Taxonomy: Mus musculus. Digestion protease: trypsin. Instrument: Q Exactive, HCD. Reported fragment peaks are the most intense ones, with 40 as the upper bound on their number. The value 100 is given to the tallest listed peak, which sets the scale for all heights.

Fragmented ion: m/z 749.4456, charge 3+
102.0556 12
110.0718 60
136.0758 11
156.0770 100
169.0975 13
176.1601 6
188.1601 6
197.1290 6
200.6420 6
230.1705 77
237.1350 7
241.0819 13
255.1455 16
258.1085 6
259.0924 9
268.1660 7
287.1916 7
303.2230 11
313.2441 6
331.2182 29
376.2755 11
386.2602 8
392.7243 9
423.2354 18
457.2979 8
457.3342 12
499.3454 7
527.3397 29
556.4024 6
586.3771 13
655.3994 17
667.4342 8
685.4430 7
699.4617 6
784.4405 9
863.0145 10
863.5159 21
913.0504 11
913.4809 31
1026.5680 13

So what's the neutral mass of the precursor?
The calculation (m/z − 1.00728) × 3 returns 2245.315 Da.

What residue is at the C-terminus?
Residue: histidine (H).

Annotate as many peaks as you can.
156.0770: y1+ +H
255.1455: y2+ +V
423.2354: y4+ +PA
331.2182: b1+ +[+229.1629]-T
527.3397: b3+ +PV
655.3994: b4+ +Q
784.4405: b5+ +E
913.4809: b6+ +E
1026.5680: b7+ +I
863.0145: b11++
237.1350: y2-H2O+
303.2230: a1+
499.3454: a3+
169.0975: int. PA
197.1290: int. PV
241.0819: int. EE-H2O
258.1085: int. QE
259.0924: int. EE
268.1660: int. VPA
457.3342: int. VK[+229.1629]
556.4024: int. VK[+229.1629]V
586.3771: int. EVK[+229.1629]
685.4430: int. EVK[+229.1629]V
699.4617: int. IEVK[+229.1629]
102.0556: imm(E)
110.0718: imm(H)
230.1705: whole tag
863.5159: b11++ isotope

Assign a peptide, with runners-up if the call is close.
[+229.1629]-TPVQEEIIEVK[+229.1629]VPAVH
How sure: very strong, 99%

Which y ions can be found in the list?
y1, y2 and y4.

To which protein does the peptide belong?
Titin (Ttn, A2ASS6), residues 10107 to 10122.

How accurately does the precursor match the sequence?
Error in ppm: +2.8 (calculated m/z 749.4435).